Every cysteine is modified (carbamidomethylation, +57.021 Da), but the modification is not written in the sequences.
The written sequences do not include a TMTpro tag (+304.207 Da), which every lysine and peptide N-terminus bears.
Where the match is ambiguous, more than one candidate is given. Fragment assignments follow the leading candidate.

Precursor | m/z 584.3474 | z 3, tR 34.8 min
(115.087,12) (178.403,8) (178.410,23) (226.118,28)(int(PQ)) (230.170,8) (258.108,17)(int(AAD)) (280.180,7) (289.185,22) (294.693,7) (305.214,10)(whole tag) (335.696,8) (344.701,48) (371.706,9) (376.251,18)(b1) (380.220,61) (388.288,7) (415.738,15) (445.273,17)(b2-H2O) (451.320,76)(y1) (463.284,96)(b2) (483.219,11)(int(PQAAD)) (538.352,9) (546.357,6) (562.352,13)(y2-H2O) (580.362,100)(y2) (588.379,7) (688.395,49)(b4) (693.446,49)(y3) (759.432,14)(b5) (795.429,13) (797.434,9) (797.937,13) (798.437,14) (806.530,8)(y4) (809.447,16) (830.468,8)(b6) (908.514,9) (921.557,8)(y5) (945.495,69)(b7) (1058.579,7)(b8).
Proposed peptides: {"ASPQAADLLEK": 0.99}
Modified residues: only the fixed ones
Molecular formula: C65[13C]14H133N15[15N]4O24
Theoretical neutral mass: 1750.0122 Da
Error: +4.7 ppm
Bonds covered: 9 of 10
From protein: Mitogen-activated protein kinase 13 (MAPK13, O15264)
Protein positions: 277-287
Observed mass: 1750.020 Da
Residues whose order the peaks leave open: P3-Q4

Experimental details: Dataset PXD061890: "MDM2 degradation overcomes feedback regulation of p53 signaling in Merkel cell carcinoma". Sampled organism(s): Homo sapiens. Proteins were cut into peptides with trypsin. The instrument was Orbitrap Fusion Lumos, and the fragmentation method was HCD.